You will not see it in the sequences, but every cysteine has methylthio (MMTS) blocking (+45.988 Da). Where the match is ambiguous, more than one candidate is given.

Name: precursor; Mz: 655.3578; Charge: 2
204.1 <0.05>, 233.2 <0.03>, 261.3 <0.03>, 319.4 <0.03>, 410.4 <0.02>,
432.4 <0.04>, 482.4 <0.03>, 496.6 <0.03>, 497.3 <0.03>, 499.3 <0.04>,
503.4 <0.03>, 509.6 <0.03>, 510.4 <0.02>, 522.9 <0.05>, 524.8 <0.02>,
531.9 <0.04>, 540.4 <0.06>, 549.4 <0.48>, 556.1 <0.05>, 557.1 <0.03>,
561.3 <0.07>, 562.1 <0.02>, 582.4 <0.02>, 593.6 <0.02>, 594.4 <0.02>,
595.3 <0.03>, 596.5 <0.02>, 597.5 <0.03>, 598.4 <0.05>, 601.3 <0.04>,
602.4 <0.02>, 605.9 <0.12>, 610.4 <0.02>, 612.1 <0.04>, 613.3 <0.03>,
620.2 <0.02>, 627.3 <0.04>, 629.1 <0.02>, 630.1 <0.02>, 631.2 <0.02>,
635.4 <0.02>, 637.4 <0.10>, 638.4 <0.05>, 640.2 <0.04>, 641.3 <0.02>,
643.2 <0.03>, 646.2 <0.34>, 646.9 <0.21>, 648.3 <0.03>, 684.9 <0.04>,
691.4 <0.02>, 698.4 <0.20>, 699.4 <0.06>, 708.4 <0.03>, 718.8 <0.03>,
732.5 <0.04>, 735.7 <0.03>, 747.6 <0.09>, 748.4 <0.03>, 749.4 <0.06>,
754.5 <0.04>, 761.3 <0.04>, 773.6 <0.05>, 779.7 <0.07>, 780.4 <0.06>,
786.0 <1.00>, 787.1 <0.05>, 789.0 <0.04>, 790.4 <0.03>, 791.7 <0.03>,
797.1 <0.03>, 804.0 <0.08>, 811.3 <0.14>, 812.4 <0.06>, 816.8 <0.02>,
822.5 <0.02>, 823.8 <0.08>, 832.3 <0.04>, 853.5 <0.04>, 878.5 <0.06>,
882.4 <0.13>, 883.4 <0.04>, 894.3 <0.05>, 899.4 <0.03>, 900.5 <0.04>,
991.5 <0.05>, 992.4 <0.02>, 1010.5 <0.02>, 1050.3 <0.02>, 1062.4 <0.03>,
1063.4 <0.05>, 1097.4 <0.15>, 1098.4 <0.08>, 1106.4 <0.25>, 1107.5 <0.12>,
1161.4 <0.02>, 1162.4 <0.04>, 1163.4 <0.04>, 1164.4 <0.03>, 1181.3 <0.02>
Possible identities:
* VLSQAIHELDGK (0.99)
Modified residues: none
Chemical formula: C57H96N16O19
Mass error: -2.1 ppm
Neutral mass: 1308.701 Da
Order not shown by the fragments: G11-K12
Ions assigned: 204.1 y2, 499.3 b5, 549.4 y10^2, 561.3 y5, 562.1 y5 M+1, 594.4 b6-H2O, 595.3 b6-NH3, 605.9 y11^2, 646.2 precursor-H2O^2, 698.4 y6, 699.4 y6 M+1, 749.4 b7, 811.3 y7, 812.4 y7 M+1, 878.5 b8, 882.4 y8, 883.4 y8 M+1, 991.5 b9, 1010.5 y9, 1097.4 y10, 1098.4 y10 M+1, 1106.4 b10, 1107.5 b10 M+1

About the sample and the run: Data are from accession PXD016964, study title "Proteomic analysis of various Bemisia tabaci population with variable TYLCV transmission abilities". Organism: Bemisia tabaci. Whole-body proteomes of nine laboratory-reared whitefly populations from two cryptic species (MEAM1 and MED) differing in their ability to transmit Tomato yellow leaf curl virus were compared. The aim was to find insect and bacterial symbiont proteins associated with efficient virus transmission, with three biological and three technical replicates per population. Adults ground in liquid nitrogen, TCA-acetone precipitation, urea solubilisation, DTT reduction, MMTS blocking, trypsin digestion, SPE desalting; nanoLC C18 on LTQ Orbitrap Velos, top-10 DDA, triplicate injections with blanks. Proteolysis was carried out with trypsin. Instrument: LTQ Orbitrap Velos. MS2 resolution: low (0.5 m/z tolerance).